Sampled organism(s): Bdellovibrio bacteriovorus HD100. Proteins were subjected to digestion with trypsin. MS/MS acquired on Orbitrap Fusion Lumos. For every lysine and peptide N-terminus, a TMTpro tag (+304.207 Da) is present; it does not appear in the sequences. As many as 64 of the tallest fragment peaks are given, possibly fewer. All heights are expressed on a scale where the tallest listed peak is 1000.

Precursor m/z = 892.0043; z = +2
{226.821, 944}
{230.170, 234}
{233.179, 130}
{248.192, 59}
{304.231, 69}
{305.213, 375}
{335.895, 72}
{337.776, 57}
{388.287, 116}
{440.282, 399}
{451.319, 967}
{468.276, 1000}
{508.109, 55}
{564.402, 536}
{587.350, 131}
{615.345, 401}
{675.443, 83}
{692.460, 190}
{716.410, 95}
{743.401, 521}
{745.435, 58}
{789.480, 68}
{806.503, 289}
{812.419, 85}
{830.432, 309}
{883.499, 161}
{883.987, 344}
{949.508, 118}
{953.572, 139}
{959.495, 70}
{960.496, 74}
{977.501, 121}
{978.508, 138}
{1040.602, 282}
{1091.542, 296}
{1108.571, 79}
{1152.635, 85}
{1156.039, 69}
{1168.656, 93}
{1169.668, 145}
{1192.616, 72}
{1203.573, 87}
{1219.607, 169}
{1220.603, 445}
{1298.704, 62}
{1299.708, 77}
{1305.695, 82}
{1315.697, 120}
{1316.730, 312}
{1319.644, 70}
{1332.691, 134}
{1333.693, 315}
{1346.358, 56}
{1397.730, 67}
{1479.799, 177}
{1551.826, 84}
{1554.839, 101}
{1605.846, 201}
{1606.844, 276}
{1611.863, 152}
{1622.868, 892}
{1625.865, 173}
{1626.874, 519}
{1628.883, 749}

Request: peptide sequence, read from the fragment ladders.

Precursor (2+) at m/z 892.0043: neutral mass 1781.994 Da.

y series read C-terminus first; origin at water plus a proton (19.018):
y1 451.319: +432.301 = K(+304.21)
y2 564.402: +113.083 = L/I
y3 692.460: +128.058 = Q
y4 806.503: +114.043 = N
y5 953.572: +147.069 = F
y6 1040.602: +87.030 = S
y7 1168.656: +128.054 = Q
Delta (MH+ - last y): 614.35 = perhaps F + Y, after taking off the terminal +304.21 (order unknown)

We read the b series from the N-terminus, starting from a proton (1.007):
b1 468.276: +467.269 = Y with the terminal +304.21
b2 615.345: +147.069 = F
b3 743.401: +128.056 = Q
b4 830.432: +87.031 = S
b5 977.501: +147.069 = F
b6 1091.542: +114.041 = N
b7 1219.607: +128.065 = Q
b8 1332.691: +113.084 = L/I
Difference between MH+ less water and the last b ion: 432.30 = K(+304.21)

The matching peptide is YFQSFNQLK; 1781.996 Da is its calculated mass. Note that the steps do not separate L from I.

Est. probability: 99%
Peaks accounted for: 451.319: y1 +K, 564.402: y2 +L, 692.460: y3 +Q, 806.503: y4 +N, 953.572: y5 +F, 1040.602: y6 +S, 1168.656: y7 +Q, 468.276: b1 +Y, 615.345: b2 +F, 743.401: b3 +Q, 830.432: b4 +S, 977.501: b5 +F, 1091.542: b6 +N, 1219.607: b7 +Q, 1332.691: b8 +L, 789.480: y4-NH3, 1298.704: y8-NH3, 812.419: b4-H2O, 959.495: b5-H2O, 440.282: a1, 587.350: a2, 949.508: a5, 305.213: tag ion, 960.496: b5-H2O isotope, 978.508: b5 isotope, 1299.708: y8-NH3 isotope